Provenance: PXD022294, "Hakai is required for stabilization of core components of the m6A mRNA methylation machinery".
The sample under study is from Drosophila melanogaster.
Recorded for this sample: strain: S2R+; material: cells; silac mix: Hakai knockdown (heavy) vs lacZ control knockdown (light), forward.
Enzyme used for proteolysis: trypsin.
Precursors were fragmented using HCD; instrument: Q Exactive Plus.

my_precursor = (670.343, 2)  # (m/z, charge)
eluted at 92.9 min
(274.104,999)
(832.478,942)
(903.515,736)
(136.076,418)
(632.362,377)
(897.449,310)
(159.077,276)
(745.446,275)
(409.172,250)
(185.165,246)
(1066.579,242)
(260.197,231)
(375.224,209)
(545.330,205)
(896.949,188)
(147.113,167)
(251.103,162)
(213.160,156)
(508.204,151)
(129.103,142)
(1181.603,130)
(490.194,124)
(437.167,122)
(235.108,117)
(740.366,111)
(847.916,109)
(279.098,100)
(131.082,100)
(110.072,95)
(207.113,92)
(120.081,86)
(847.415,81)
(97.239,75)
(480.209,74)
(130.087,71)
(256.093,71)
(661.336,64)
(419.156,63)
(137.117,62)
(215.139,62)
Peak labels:
129.10: y1-H2O
130.09: y1-NH3
131.08: a2
136.08: imm. Y
147.11: y1
159.08: b2
207.11: int(YA-CO)
235.11: int(YA)
251.10: int(DY-CO)
256.09: b3-H2O
260.20: y2
274.10: b3
279.10: int(DY)
375.22: y3
409.17: a4
419.16: b4-H2O
437.17: b4
480.21: a5
490.19: b5-H2O
508.20: b5
545.33: y5
632.36: y6
661.34: precursor-H2O²⁺
745.45: y7
832.48: y8
903.52: y9
1066.58: y10
1181.60: y11
Best hit: TGDYASLSGIDLK
Confidence: confident
Theoretical neutral mass: 1338.6667 Da | Share of listed intensity explained: 81% | Bond coverage: 10 of 12 | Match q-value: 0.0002 | From protein: RNA-binding protein NOB1 (Dmel\CG2972, Q9W2Y4) | Protein positions: 77-89 | Neutral mass: 1338.671 Da | Residues whose order the peaks leave open: T1-G2, G9-I10